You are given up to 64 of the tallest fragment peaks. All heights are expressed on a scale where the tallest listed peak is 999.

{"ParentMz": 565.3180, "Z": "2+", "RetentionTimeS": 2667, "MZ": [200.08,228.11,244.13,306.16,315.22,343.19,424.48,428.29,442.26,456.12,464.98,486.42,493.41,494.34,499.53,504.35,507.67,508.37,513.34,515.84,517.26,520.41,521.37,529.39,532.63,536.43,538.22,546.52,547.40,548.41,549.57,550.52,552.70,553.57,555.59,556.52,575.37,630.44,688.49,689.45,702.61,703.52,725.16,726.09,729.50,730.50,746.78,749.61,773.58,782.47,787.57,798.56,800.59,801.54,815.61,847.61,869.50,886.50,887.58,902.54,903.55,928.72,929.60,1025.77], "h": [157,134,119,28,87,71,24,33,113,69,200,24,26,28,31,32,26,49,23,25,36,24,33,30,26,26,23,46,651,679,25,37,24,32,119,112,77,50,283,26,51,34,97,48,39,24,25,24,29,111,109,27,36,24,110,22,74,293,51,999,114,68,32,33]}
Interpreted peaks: y2 +PK (244.13) | y4 +IA (428.29) | y5 +M[+15.9949] (575.37) | y6 +I (688.49) | y7 +V (787.57) | y8 +D (902.54) | y9++ +I (508.37) | b2 +NI (228.11) | b3 +D (343.19) | b4 +V (442.26) | b7 +IM[+15.9949]I (815.61) | b8 +A (886.50) | b8-NH3 (869.50) | a2 (200.08) | y3 or a3 (315.22) | y6 iso1 (689.45) | b8 iso1 (887.58) | y8 iso1 (903.55)
Shortlist:
1) NIDVIM[+15.9949]IAPK (confidence 99%)
Calculated monoisotopic mass: 1128.6213 Da
Matched intensity: 47%
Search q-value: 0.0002

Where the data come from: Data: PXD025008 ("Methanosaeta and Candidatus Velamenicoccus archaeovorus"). Sample conditions: run type: fraction series; organism: Methanosaeta and Candidatus Velamenicoccus archaeovorus (enrichment culture); material: cells; medium: methanogenic medium with limonene as carbon source; extract: 10 000 S pellet (10kS cells); fraction: gel slice 01. The peptides result from digestion with trypsin. Acquired on LTQ Orbitrap Velos with CID. Fragment tolerance: 0.5 m/z.